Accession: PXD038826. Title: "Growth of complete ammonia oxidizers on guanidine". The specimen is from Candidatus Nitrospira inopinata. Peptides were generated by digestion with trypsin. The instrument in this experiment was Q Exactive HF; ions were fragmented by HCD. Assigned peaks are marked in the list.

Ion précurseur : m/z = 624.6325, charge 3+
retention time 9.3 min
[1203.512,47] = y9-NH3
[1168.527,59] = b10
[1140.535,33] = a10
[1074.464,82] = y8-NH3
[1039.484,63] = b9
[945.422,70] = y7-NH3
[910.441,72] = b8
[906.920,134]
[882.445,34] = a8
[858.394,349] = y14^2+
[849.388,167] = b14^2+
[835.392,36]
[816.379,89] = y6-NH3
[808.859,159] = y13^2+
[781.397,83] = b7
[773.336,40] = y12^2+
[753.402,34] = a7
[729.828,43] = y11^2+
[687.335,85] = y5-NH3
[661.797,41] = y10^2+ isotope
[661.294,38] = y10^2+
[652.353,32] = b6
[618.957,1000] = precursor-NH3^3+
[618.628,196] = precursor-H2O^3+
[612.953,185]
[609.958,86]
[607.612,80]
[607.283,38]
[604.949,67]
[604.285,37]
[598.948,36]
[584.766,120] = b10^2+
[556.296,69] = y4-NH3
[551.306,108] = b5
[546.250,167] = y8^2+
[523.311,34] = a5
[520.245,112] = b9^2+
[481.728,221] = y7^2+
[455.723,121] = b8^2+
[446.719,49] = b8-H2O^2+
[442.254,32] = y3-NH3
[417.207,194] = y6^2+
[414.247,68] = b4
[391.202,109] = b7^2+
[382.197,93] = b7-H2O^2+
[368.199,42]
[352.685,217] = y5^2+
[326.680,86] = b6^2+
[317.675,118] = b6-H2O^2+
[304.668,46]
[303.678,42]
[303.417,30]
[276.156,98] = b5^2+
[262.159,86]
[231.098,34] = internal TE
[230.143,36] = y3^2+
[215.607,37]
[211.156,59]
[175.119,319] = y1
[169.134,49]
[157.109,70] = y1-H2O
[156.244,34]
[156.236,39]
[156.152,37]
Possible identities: {"RVASHTEEEEMNQRR": "confident, 99%"}
Modified residues: none | Monoisotopic mass: 1870.8704 Da | Mass error: +2.8 ppm | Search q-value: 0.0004 | Protein: Uncharacterized protein (NITINOP_3025, A0A0S4KXE3)